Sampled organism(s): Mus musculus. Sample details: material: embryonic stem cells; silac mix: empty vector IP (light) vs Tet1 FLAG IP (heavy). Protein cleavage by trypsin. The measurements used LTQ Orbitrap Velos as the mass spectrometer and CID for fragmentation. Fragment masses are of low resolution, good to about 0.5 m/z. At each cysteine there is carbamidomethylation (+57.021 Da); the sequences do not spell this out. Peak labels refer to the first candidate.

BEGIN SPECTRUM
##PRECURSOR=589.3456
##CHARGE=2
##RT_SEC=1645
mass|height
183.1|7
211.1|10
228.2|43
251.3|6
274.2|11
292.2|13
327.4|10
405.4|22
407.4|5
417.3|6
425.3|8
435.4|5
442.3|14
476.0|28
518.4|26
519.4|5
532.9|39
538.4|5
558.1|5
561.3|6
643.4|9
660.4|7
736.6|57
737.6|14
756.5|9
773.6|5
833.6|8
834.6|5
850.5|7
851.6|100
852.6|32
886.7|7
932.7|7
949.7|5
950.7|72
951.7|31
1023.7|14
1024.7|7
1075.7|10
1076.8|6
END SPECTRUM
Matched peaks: 211.1 b2-NH3, 228.2 b2, 274.2 y2-H2O, 292.2 y2, 327.4 b3, 405.4 y3, 425.3 b4-NH3, 442.3 b4, 476.0 y8 2+, 518.4 y4, 519.4 y4 iso1, 532.9 y9 2+, 643.4 b6-NH3, 660.4 b6, 736.6 y6, 737.6 y6 iso1, 756.5 b7-NH3, 773.6 b7, 833.6 y7-H2O, 851.6 y7, 852.6 y7 iso1, 886.7 b8, 932.7 y8-H2O, 950.7 y8, 951.7 y8 iso1, 1023.7 b9, 1024.7 b9 iso1
Interpretation: LNVDFALIHK(+8.01) (0.99)
PTMs: a heavy SILAC label on K10
Molecular formula: C49[13C]6H88N12[15N]2O14
Calculated mass: 1176.6746 Da
Precursor mass error: +1.7 ppm
Intensity explained: 88%
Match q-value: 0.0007
Observed mass: 1176.677 Da